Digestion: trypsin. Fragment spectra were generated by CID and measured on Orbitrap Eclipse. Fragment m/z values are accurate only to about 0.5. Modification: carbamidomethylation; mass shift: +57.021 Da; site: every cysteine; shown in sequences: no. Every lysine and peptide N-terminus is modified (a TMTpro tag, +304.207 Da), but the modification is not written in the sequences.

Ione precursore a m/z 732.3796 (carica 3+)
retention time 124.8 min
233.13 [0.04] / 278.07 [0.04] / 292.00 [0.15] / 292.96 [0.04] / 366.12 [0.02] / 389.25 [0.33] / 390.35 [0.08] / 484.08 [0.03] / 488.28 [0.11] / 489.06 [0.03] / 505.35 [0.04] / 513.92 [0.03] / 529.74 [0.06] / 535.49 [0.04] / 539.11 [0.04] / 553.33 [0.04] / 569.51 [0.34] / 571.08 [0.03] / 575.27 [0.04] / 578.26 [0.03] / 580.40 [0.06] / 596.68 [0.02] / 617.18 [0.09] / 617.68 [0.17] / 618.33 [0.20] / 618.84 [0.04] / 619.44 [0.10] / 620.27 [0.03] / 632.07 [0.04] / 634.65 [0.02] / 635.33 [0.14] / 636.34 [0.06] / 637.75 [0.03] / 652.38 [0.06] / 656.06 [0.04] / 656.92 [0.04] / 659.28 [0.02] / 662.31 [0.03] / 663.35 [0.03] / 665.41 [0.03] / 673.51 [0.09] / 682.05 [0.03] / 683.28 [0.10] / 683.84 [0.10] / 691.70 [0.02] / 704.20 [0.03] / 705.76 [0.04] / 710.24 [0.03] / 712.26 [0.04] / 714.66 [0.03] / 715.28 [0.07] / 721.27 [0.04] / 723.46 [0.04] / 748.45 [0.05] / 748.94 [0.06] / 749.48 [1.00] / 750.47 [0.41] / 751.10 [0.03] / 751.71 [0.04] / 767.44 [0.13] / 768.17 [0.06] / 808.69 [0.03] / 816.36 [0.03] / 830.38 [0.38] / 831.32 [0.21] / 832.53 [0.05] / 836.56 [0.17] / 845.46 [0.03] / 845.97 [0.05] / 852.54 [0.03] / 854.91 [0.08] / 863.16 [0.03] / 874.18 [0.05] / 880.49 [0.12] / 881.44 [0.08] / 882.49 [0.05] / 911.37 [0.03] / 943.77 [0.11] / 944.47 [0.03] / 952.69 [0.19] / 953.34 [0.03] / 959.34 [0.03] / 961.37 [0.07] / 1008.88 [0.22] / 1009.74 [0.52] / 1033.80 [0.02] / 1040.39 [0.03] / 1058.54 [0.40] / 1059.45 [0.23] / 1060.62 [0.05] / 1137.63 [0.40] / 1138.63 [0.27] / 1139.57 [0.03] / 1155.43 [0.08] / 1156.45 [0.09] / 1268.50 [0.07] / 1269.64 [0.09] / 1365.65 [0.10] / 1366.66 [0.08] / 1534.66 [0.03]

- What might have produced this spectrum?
  VMTIPYQPMPASSPVIC
Posterior probability: 0.99

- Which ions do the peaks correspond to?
  y2: 292.00
y4: 488.28
b7 2+: 569.51
y5: 575.27
b8 2+: 617.68
y6: 662.31
b9 2+: 683.28
b4: 749.48
b4 13C: 750.47
b11 2+: 767.44
y8: 830.38
y8 13C: 831.32
b13 2+: 854.91
b15-H2O 2+: 943.77
b15 2+: 952.69
y9: 961.37
b16 2+: 1008.88
y10: 1058.54
y10 13C: 1059.45
b7: 1137.63
b7 13C: 1138.63
b9: 1365.65
b9 13C: 1366.66

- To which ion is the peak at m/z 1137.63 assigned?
  The identity of the m/z 1137.63 peak is b7: the first 7 residues (VMTIPYQ), charge 1+.

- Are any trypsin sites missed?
  No.

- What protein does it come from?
  Poly(rC)-binding protein 1 (Pcbp1, P60335), residues 178 to 194.

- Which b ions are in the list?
  b4, b7, b8, b9, b11, b13, b15 and b16.